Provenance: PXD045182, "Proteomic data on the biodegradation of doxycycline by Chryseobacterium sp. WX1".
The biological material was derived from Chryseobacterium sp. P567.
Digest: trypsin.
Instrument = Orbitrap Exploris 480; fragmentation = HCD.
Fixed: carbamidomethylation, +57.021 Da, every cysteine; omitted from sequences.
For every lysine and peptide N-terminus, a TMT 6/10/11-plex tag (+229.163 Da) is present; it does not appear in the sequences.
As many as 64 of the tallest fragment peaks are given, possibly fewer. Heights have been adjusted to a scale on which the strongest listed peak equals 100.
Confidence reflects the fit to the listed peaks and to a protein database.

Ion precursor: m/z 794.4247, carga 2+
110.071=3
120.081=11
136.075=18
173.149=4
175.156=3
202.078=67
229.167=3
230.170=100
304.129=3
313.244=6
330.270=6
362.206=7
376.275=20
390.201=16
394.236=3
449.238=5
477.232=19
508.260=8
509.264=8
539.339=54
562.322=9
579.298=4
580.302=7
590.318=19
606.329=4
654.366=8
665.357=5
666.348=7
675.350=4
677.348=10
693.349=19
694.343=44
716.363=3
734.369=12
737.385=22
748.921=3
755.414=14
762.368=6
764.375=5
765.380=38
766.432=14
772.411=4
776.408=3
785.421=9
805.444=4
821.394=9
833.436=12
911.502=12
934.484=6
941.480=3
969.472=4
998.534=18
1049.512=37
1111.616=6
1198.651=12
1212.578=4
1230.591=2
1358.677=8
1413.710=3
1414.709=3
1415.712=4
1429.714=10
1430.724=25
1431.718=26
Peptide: CSISGVTDYK
Conf.: 0.99
PTMs: only the fixed ones; Molecular formula: C63[13C]8H116N14[15N]2O22S; Explained intensity: 51%; Cleavage: one end was not made by the enzyme
Identified fragments:
376.275: y1
539.339: y2
654.366: y3
755.414: y4
911.502: y6
998.534: y7
1111.616: y8
1198.651: y9
390.201: b1
477.232: b2
590.318: b3
677.348: b4
734.369: b5
833.436: b6
934.484: b7
1049.512: b8
1212.578: b9
716.363: b5-H2O
362.206: a1
449.238: a2
562.322: a3
805.444: a6
785.421: p-H2O++
136.075: imm(Y)
230.170: cleaved tag